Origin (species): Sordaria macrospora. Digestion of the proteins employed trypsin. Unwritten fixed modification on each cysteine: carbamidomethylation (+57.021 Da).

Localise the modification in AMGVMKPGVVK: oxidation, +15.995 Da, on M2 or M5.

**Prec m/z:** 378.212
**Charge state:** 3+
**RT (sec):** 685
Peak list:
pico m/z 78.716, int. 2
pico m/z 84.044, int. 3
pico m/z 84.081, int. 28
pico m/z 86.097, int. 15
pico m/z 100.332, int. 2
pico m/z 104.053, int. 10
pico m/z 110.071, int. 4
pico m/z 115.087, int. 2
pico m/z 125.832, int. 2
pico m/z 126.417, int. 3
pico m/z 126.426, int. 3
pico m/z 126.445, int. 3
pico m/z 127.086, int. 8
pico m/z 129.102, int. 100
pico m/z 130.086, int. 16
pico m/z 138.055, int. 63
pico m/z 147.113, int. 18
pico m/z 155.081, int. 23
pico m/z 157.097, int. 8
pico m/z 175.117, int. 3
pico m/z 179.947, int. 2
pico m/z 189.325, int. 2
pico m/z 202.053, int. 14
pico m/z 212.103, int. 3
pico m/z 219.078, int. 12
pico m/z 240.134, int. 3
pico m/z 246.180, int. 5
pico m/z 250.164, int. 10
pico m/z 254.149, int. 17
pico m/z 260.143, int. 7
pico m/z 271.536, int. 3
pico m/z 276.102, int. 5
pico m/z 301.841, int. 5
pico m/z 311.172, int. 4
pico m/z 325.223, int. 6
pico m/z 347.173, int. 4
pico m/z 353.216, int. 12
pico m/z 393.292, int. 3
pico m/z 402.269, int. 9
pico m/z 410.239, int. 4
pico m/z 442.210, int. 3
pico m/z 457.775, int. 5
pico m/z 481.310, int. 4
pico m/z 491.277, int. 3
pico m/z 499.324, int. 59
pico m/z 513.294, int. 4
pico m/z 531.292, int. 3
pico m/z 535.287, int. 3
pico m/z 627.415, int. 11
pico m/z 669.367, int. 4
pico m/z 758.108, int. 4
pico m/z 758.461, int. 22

Assigned site M2: AM(ox)GVMKPGVVK. The signal assigned to b2+ at 219.078, y9++ at 457.775 and y7+ at 758.461 is compatible with M2 and not with M5.

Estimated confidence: very strong, 99%
Annotated peaks: [(129.10, "y1-H2O+"), (499.32, "y5+"), (84.08, "imm. K-NH3"), (155.08, "b2-CH4SO+"), (758.46, "y7+"), (147.11, "y1+"), (254.15, "int. PGV"), (130.09, "y1-NH3+"), (353.22, "int. PGVV"), (219.08, "b2+"), (627.42, "y6+"), (104.05, "imm. M"), (250.16, "y5++"), (402.27, "y4+"), (246.18, "y2+"), (457.78, "y9++"), (276.10, "b3+"), (311.17, "b4-CH4SO+"), (442.21, "b5-CH4SO+"), (531.29, "y10++"), (212.10, "b3-CH4SO+")]